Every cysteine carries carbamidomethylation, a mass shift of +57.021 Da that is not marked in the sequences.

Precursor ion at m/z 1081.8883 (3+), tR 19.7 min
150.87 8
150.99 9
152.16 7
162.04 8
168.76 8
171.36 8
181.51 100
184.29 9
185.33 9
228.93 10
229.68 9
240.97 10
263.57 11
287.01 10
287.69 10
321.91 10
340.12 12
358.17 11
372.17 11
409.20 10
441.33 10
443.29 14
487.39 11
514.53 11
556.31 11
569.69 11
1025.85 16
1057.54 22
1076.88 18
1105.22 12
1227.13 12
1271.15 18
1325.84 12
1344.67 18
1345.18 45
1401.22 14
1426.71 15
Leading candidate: VASANIFAEQVGVEKEKVNAENAAAQVEAEK [0.60]
Measured neutral mass: 3242.643 Da
Peak assignments: y20++ at 1057.54 | y25++ at 1344.67 | y26++ +I at 1401.22 | b6 at 556.31 | b25++ at 1271.15 | b24-NH3++ at 1227.13 | y25++ isotope at 1345.18

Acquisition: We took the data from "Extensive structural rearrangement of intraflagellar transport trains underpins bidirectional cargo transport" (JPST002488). Sample: Chlamydomonas reinhardtii. Recorded for this sample: strain: CC-4422 (dhc1b-3, mt+); genotype: dhc1b-3 temperature-sensitive dynein-2 heavy chain mutant; material: cilia; treatment: 34 °C for 10 hours, in situ DSSO cross-linking; medium: Tris-acetate-phosphate (TAP); extract: DSSO cross-linked peptides, size exclusion chromatography fraction; fraction: SEC A4. Digested with trypsin. Spectra were acquired on Orbitrap Eclipse.